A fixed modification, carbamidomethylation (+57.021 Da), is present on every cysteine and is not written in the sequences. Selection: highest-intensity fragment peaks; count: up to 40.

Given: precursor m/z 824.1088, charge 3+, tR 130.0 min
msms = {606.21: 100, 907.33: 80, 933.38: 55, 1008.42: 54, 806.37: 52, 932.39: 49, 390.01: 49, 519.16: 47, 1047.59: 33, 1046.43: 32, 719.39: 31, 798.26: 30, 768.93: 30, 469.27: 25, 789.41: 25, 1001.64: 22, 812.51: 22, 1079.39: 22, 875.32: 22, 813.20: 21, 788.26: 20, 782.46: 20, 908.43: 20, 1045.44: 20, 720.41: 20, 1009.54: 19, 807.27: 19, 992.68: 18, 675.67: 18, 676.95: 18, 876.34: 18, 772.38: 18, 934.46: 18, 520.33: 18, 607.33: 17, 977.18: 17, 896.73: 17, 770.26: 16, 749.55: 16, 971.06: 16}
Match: INKLPLNPMIEQATSTLSESQR
P(correct): 0.90
Mods: none | Molecular formula: C105H180N30O36S | Monoisotopic mass: 2469.2897 Da | Backbone bonds with an ion: 9 of 21 | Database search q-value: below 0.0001 | Source protein: Intermembrane transport protein PqiB (pqiB, P43671) | Precursor neutral mass: 2469.305 Da
Assignments:
390.01	y3
519.16	y4
606.21	y5
719.39	y6
907.33	y8
1008.42	y9
1079.39	y10
896.73	y16²⁺
1001.64	y18²⁺
469.27	b4
782.46	b14²⁺
933.38	b17²⁺
520.33	y4+i
607.33	y5+i
908.43	y8+i
1009.54	y9+i

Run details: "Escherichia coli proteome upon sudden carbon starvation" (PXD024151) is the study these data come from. The specimen is from Escherichia coli. Conditions of this sample: material: cells. The proteins were cleaved with trypsin. Precursors were fragmented using CID; instrument: LTQ Orbitrap Elite. Low-resolution MS/MS; allow 0.5 m/z on fragment masses.